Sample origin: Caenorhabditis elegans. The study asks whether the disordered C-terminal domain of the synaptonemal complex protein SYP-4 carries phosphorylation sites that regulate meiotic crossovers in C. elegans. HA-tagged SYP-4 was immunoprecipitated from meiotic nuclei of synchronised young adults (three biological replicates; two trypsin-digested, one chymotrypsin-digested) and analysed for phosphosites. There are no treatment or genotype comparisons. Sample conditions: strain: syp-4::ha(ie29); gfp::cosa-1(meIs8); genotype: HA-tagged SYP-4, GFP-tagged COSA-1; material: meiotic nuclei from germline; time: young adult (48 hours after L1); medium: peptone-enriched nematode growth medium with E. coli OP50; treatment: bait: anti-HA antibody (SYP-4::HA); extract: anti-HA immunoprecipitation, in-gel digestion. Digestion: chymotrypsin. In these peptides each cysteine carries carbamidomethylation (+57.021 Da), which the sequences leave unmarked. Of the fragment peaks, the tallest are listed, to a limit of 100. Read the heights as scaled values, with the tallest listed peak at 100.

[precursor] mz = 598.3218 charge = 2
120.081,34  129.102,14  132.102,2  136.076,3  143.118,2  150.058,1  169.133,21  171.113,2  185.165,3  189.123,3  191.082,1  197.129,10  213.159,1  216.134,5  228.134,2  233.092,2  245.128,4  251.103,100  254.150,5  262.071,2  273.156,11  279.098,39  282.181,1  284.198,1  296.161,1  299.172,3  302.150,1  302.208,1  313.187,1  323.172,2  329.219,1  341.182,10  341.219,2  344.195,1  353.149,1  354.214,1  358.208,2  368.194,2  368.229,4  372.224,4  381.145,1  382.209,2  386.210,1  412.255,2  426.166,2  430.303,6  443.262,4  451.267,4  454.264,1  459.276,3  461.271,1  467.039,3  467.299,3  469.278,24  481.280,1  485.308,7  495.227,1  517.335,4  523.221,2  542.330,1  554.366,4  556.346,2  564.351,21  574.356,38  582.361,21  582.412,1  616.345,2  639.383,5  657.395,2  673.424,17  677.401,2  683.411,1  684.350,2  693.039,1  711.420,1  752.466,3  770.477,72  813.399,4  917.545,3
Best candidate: DYFPVGSKIGL - confident
Mods: none | Formula: C57H86N12O16 | Error: +0.5 ppm | Explained intensity: 78% | Backbone bonds with an ion: 9 of 10 | Organism: Caenorhabditis elegans | Residues whose order the peaks leave open: D1-Y2
Fragment ions:
m/z 120.081: Imm-F
m/z 132.102: y1
m/z 136.076: Imm-Y
m/z 169.133: internal-PV-CO
m/z 171.113: y2-H2O
m/z 189.123: y2
m/z 197.129: internal-PV
m/z 216.134: internal-SK
m/z 245.128: internal-FP
m/z 251.103: a2
m/z 254.150: internal-PVG
m/z 273.156: internal-GSK
m/z 279.098: b2
m/z 284.198: y3-H2O
m/z 302.208: y3
m/z 329.219: internal-SKI
m/z 341.182: internal-PVGS
m/z 344.195: internal-FPV
m/z 372.224: internal-VGSK
m/z 426.166: b3
m/z 430.303: y4
m/z 459.276: y9++
m/z 469.278: internal-PVGSK
m/z 495.227: a4
m/z 517.335: y5
m/z 523.221: b4
m/z 556.346: y6-H2O
m/z 574.356: y6
m/z 582.361: internal-PVGSKI
m/z 673.424: y7
m/z 752.466: y8-H2O
m/z 770.477: y8
m/z 917.545: y9